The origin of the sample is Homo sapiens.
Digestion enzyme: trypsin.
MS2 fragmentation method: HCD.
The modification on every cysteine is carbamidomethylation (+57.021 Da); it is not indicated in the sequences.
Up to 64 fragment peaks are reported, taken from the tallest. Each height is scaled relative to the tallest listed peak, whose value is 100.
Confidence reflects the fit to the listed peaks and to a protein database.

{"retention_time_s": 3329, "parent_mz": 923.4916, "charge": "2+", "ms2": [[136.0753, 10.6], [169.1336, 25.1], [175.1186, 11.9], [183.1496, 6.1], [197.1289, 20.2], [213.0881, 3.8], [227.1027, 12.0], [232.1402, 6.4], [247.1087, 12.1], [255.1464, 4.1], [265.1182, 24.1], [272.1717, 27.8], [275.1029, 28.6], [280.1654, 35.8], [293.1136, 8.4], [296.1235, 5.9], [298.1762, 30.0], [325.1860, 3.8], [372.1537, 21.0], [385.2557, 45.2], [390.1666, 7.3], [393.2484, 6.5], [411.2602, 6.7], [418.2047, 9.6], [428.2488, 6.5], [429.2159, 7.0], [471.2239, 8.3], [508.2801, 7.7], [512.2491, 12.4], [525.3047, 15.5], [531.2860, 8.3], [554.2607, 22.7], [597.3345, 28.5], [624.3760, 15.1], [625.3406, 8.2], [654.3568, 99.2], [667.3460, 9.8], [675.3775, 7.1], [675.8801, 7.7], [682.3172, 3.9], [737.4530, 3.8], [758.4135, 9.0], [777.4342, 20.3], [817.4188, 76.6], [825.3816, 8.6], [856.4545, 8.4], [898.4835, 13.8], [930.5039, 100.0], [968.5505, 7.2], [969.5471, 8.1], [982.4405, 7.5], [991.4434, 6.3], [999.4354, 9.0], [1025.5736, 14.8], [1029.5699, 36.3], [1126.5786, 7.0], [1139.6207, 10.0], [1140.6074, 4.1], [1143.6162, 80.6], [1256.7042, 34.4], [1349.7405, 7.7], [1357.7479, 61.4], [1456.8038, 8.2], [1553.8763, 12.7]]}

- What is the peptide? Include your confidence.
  {"(+42.01)-SYPVTLNVLYGPDLPR": "99%"}

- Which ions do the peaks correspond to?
  y1+ +R 175.12, y2+ +P 272.17, y3+ +L 385.26, y5+ +PD 597.33, y6+ +G 654.36, y8+ +LY 930.50, y10+ +NV 1143.62, y11+ +L 1256.70, y12+ +T 1357.75, y13+ +V 1456.80, y14+ +P 1553.88, y14++ 777.43, b2+ +(+42.01)-SY 293.11, b3+ +P 390.17, b9+ 1029.57, y2-NH3+ 255.15, y10-NH3+ 1126.58, b2-H2O+ 275.10, b3-H2O+ 372.15, b4-H2O+ 471.22, a2+ 265.12, int. PV-CO 169.13, int. PV 197.13, int. PD 213.09, int. PVT-H2O 280.17, int. PVT 298.18, int. PVTL 411.26, int. VTLN 428.25, int. PVTLN 525.30, int. PVTLNV 624.38, imm Y 136.08

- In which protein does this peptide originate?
  Pregnancy-specific beta-1-glycoprotein 3 (PSG3, Q16557), residues 321 to 336 (shared; other genes: 1).

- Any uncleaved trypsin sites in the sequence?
  It has none.